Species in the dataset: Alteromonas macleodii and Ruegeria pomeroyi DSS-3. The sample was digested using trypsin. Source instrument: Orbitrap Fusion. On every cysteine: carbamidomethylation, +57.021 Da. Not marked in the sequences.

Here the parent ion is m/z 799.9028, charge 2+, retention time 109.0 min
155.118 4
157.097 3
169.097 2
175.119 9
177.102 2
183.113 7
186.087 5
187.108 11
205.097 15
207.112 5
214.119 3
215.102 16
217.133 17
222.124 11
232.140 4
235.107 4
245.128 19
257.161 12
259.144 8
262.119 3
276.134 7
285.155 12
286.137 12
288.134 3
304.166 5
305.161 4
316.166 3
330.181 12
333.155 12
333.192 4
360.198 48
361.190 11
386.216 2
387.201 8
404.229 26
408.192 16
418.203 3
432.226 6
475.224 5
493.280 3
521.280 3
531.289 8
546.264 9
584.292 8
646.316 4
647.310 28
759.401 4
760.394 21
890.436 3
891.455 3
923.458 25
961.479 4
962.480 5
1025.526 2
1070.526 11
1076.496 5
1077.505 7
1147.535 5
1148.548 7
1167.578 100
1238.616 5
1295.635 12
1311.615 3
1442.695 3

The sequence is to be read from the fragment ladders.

A neutral mass of 1597.791 Da follows from the precursor at m/z 799.9028 with charge 2+.

y series (read from the C-terminus; start 19.018, water plus a proton):
y1 175.119: +156.101 = R
y3 360.198: +185.079 = tentatively A + N, or G + Q, order unknown
y4 475.224: +115.026 = D
y5 546.264: +71.040 = A
y6 647.310: +101.046 = T
y7 760.394: +113.084 = L/I
y8 923.458: +163.064 = Y
y9 1070.526: +147.068 = F
y10 1167.578: +97.052 = P
y11 1238.616: +71.038 = A
y12 1295.635: +57.019 = G
y13 1442.695: +147.060 = F
Whole peptide (MH+) minus the last y ion: 156.10 = tentatively R, or G + V, order unknown

b series from the N-terminal end, starting value H+ (1.007):
b? 157.097: +156.090 = tentatively R, or G + V, order unknown
b? 304.166: +147.069 = F
b? 361.190: +57.024 = G
b? 432.226: +71.036 = A

The steps fix <156.090>FGAPFYLTAD<185.079>R, where a mass stands for residues that they leave open. Leu and Ile weigh the same, so both are written L.

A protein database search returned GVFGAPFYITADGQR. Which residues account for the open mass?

- GV: calculated 156.090, observed 156.090
- GQ: calculated 185.080, observed 185.079
Its calculated mass is 1597.789 Da, and the precursor gives 1597.791.

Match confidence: 99%
Annotation:
y1 175.119
y3 360.198
y4 475.224
y5 546.264
y6 647.310
y7 760.394
y8 923.458
y9 1070.526
y10 1167.578
y10^2 584.292
y11 1238.616
y12 1295.635
y13 1442.695
b2 157.097
b3 304.166
b4 361.190
b5 432.226
a4 333.192
a5 404.229
internal AP 169.097
internal FG-CO 177.102
internal GQ 186.087
internal FG 205.097
internal PF-CO 217.133
internal PF 245.128
internal FGA 276.134
internal APF 316.166
internal PFY 408.192
Further peaks fit a co-eluting peptide: DVAYADAMIDLGEGR [z=2] - b2 215.102, y2 232.140, b3 286.137, y4 418.203, y5 531.289, y6 646.316, y7 759.401, y8 890.436, y9 961.479, y10 1076.496, y11 1147.535